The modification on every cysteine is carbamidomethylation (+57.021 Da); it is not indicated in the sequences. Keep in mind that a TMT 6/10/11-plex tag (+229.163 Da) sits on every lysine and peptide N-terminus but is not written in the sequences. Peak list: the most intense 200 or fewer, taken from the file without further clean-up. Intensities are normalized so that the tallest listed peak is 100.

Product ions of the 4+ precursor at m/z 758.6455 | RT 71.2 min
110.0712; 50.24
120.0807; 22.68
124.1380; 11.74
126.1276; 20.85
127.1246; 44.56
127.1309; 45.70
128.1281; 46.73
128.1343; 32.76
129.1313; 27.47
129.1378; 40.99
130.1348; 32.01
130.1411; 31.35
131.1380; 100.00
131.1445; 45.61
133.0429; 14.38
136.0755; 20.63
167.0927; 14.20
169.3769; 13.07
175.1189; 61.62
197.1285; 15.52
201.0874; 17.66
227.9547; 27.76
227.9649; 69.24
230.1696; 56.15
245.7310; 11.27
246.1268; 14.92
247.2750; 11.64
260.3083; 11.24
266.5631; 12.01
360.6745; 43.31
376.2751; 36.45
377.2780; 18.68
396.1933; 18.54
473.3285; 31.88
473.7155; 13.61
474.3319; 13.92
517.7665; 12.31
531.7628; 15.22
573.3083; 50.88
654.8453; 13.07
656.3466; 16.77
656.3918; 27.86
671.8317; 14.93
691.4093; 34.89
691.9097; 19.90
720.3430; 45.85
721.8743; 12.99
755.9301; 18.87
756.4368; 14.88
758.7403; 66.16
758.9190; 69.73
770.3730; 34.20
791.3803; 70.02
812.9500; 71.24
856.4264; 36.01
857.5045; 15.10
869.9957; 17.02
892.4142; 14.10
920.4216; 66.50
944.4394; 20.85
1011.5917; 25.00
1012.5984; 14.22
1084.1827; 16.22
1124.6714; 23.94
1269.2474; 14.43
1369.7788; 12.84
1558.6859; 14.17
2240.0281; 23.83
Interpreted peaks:
| m/z | ion |
|---|---|
| 175.1189 | y1 |
| 1011.5917 | y6 |
| 1124.6714 | y7 |
| 691.4093 | y10^2+ |
| 755.9301 | y11^2+ |
| 812.9500 | y12^2+ |
| 573.3083 | b3 |
| 720.3430 | b4 |
| 791.3803 | b5 |
| 920.4216 | b6 |
| 857.5045 | y5-NH3 |
| 656.3466 | b4-CH4SO |
| 856.4264 | b6-CH4SO |
| 110.0712 | Imm-H |
| 133.0429 | Imm-C(cam) |
| 230.1696 | whole tag |
| 126.1276 | tag reporter |
| 127.1246 | tag reporter |
| 127.1309 | tag reporter |
| 128.1281 | tag reporter |
| 128.1343 | tag reporter |
| 129.1313 | tag reporter |
| 129.1378 | tag reporter |
| 130.1348 | tag reporter |
| 130.1411 | tag reporter |
| 131.1380 | tag reporter |
| 131.1445 | tag reporter |
| 691.9097 | y10^2+ iso1 |
| 756.4368 | y11^2+ iso1 |
| 1012.5984 | y6 iso1 |
Ranked matches:
  VEDM[+15.9949]AELTCLNEASVLHNIKDR - 90%
PTMs: oxidation on M4
Monoisotopic mass: 3030.5520 Da
Bonds covered: 10 of 21

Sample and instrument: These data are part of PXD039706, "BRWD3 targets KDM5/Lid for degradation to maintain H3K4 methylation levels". Organism of origin: Drosophila melanogaster. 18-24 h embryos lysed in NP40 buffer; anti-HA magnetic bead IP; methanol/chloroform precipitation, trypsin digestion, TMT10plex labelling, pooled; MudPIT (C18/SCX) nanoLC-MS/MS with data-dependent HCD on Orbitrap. Proteolysis was carried out with trypsin. The mass spectrometer used was Orbitrap Fusion, with HCD as the fragmentation method.